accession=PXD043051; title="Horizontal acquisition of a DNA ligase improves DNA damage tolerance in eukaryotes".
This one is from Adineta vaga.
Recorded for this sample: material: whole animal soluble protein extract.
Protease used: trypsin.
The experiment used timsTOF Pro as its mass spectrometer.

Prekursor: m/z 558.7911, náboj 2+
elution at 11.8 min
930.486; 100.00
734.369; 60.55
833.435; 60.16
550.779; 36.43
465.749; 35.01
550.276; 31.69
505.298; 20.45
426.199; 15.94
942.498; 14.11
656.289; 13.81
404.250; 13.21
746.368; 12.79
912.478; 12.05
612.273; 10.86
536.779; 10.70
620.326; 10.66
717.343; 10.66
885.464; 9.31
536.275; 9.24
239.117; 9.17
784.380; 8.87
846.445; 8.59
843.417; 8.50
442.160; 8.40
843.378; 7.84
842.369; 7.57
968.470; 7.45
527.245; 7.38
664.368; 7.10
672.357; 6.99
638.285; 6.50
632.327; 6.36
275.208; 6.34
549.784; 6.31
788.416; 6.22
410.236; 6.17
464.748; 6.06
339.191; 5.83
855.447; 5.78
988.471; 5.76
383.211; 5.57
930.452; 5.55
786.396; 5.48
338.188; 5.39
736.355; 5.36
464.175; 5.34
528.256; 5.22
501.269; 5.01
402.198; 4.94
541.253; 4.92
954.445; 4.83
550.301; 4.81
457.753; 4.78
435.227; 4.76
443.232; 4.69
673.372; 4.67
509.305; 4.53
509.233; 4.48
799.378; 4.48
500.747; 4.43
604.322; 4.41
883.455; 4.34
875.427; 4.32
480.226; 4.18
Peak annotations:
ion	m/z
y8	930.486
y6	734.369
y7	833.435
prec-NH3++ isotope	550.779
y8++	465.749
prec-NH3++	550.276
y4	505.298
internal PVND	426.199
internal PVNDTE	656.289
y3	404.250
y8-H2O	912.478
b5	612.273
y5	620.326
y6-NH3	717.343
b7 isotope	843.378
b7	842.369
internal PVNDT	527.245
y2	275.208
prec-H2O++	549.784
b3	383.211
b4-NH3	480.226
Putative peptide: WPVNDTEKK 0.99
Modified residues: none; Chemical formula: C50H77N13O16; Monoisotopic mass: 1115.5611 Da; Mass error: +5.8 ppm; Intensity explained: 63%; Backbone bonds with an ion: 7 of 8; Measured neutral mass: 1115.568 Da